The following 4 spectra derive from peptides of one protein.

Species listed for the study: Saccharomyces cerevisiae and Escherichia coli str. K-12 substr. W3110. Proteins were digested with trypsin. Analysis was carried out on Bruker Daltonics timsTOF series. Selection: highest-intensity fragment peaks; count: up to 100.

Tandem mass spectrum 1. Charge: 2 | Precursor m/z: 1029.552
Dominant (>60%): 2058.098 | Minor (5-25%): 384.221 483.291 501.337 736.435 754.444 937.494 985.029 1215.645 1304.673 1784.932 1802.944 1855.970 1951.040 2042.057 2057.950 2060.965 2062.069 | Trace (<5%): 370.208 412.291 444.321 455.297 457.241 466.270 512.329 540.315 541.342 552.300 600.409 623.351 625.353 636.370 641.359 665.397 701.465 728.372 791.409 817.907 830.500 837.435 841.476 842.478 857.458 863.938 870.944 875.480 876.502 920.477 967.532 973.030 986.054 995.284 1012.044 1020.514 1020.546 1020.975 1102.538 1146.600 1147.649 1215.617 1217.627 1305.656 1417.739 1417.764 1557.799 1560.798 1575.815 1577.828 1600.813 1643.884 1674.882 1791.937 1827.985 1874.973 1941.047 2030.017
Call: AIAQVGTISANSDETVGKLIA (confidence 99%)
Ion assignments:
| m/z | ion |
|---|---|
| 384.221 | b4 |
| 412.291 | int. GKLI |
| 444.321 | y4 |
| 455.297 | a5 |
| 466.270 | b5-NH3 |
| 483.291 | b5 |
| 501.337 | y5 |
| 540.315 | b6 |
| 600.409 | y6 |
| 623.351 | b7-H2O |
| 641.359 | b7 |
| 701.465 | y7 |
| 736.435 | b8-H2O |
| 754.444 | b8 |
| 830.500 | y8 |
| 841.476 | b9 |
| 937.494 | y19^2+ |
| 985.029 | b20^2+ |
| 1020.546 | parent-H2O^2+ |
| 1146.600 | y11 |
| 1217.627 | y12 |
| 1304.673 | y13 |
| 1417.764 | y14 |
| 1575.815 | y16 |
| 1674.882 | y17 |
| 1784.932 | y18-H2O |
| 1802.944 | y18 |
| 1827.985 | a19 |
| 1855.970 | b19 |
| 1951.040 | b20-H2O |
| 2058.098 | parent |

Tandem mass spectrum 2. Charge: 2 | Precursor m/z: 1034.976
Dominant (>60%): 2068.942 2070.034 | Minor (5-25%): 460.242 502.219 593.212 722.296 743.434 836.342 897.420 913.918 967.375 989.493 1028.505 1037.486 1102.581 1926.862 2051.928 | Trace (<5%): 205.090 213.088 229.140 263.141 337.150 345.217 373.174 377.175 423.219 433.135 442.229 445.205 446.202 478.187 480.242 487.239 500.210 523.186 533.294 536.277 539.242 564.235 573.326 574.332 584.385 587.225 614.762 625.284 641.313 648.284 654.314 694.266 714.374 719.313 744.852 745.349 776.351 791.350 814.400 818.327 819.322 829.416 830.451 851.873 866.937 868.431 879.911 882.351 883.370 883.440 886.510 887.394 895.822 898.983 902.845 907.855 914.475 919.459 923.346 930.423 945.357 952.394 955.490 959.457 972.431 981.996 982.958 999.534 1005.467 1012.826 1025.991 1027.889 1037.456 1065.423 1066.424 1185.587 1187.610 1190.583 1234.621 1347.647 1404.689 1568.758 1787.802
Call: AATEEYGNMIDMGILDPTK (confidence 99%)
Ion assignments:
| m/z | ion |
|---|---|
| 345.217 | y3 |
| 373.174 | b4 |
| 442.229 | y4-H2O |
| 460.242 | y4 |
| 502.219 | b5 |
| 573.326 | y5 |
| 722.296 | b7 |
| 743.434 | y7 |
| 818.327 | b8-H2O |
| 819.322 | b8-NH3 |
| 836.342 | b8 |
| 967.375 | b9 |
| 989.493 | y9 |
| 1025.991 | parent-H2O^2+ |
| 1102.581 | y10 |
| 1347.647 | y12 |
| 1404.689 | y13 |
| 1926.862 | y17 |

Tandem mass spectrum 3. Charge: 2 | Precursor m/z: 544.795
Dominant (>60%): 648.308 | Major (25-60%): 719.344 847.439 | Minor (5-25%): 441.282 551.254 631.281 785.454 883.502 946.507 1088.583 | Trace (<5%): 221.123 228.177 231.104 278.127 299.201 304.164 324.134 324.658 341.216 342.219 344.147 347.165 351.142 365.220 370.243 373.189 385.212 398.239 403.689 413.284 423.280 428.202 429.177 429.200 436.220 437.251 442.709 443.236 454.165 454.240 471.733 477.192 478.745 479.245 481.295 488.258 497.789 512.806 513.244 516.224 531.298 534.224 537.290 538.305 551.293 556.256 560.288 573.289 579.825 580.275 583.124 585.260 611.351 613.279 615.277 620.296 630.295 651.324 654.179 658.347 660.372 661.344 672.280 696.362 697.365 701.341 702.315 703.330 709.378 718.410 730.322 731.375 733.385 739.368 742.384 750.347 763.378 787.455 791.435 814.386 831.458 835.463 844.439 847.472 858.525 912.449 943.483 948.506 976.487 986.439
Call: AAVKAPGFGDR (confidence 99%)
Ion assignments:
| m/z | ion |
|---|---|
| 324.658 | y6^2+ |
| 347.165 | y3 |
| 370.243 | b4 |
| 413.284 | a5 |
| 441.282 | b5 |
| 534.224 | y5-NH3 |
| 551.254 | y5 |
| 630.295 | y6-H2O |
| 631.281 | y6-NH3 |
| 648.308 | y6 |
| 701.341 | y7-H2O |
| 702.315 | y7-NH3 |
| 719.344 | y7 |
| 847.439 | y8 |
| 946.507 | y9 |
| 1088.583 | parent |

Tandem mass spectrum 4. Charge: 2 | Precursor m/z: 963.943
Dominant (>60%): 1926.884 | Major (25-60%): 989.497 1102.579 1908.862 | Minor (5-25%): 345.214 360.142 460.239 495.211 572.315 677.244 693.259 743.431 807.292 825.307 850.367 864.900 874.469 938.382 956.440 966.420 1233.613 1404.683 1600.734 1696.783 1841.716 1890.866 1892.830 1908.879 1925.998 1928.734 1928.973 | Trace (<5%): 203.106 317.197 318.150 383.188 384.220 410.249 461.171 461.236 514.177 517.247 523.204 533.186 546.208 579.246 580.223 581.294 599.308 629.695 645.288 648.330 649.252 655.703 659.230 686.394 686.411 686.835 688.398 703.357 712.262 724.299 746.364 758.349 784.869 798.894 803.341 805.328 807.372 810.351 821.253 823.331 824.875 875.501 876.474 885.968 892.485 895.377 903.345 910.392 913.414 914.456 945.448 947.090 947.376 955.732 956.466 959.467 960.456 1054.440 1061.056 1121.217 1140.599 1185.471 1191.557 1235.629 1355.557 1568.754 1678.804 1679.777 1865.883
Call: TEEYGNMIDMGILDPTK (confidence 99%)
Ion assignments:
| m/z | ion |
|---|---|
| 203.106 | a2 |
| 345.214 | y3 |
| 360.142 | b3 |
| 460.239 | y4 |
| 495.211 | a4 |
| 523.204 | b4 |
| 580.223 | b5 |
| 677.244 | b6-NH3 |
| 686.411 | y6 |
| 743.431 | y7 |
| 807.292 | b7-H2O |
| 825.307 | b7 |
| 874.469 | y8 |
| 910.392 | a8 |
| 913.414 | y16^2+ |
| 938.382 | b8 |
| 989.497 | y9 |
| 1102.579 | y10 |
| 1233.613 | y11 |
| 1404.683 | y13 |
| 1678.804 | y15-H2O |
| 1679.777 | y15-NH3 |
| 1696.783 | y15 |
| 1926.884 | parent |

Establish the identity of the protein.
Chaperonin GroEL (groEL, P0A6F7, Escherichia coli).

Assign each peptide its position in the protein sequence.
AIAQVGTISANSDETVGKLIA (143-163), AAVKAPGFGDR (274-284), AATEEYGNMIDMGILDPTK (480-498), TEEYGNMIDMGILDPTK (482-498).

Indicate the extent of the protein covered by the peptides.
51 of 548 residues, which is 9%.